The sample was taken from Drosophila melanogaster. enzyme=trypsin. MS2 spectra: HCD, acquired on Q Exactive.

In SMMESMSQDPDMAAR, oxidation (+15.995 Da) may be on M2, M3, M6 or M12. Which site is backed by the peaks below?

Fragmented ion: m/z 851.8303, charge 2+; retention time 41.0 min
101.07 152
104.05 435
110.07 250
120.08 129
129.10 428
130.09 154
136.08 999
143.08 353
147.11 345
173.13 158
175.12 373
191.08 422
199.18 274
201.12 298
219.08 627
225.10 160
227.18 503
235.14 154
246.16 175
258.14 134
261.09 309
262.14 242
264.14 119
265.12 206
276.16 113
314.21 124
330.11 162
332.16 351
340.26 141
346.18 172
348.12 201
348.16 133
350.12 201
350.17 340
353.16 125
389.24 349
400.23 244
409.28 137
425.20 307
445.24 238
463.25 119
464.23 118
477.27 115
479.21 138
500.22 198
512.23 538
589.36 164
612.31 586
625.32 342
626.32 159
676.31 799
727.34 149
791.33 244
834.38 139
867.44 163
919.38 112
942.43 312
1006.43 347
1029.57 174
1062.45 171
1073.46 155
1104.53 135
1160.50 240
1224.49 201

The site is M12: SMMESMSQDPDM(+15.99)AAR. The fragment evidence, y6 at 676.31, y7 at 791.33 and y9 at 1006.43, agrees with M12 but not with M6. On the basis of y6 at 676.31, y7 at 791.33 and y9 at 1006.43, the site that fits is M12, not M3. Checked against b2 at 219.08, y6 at 676.31 and y9 at 1006.43: M12 fits, no fit for M2.

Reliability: firm
Ions assigned: 101.07 (imm. Q), 104.05 (imm. M), 175.12 (y1), 191.08 (a2), 219.08 (b2), 246.16 (y2), 330.11 (int. MES-18), 348.12 (int. MES), 350.12 (b3), 400.23 (y4-64), 464.23 (y4), 612.31 (y6-64), 676.31 (y6), 727.34 (y7-64), 791.33 (y7), 919.38 (y8), 942.43 (y9-64), 1006.43 (y9), 1160.50 (y11-64), 1224.49 (y11)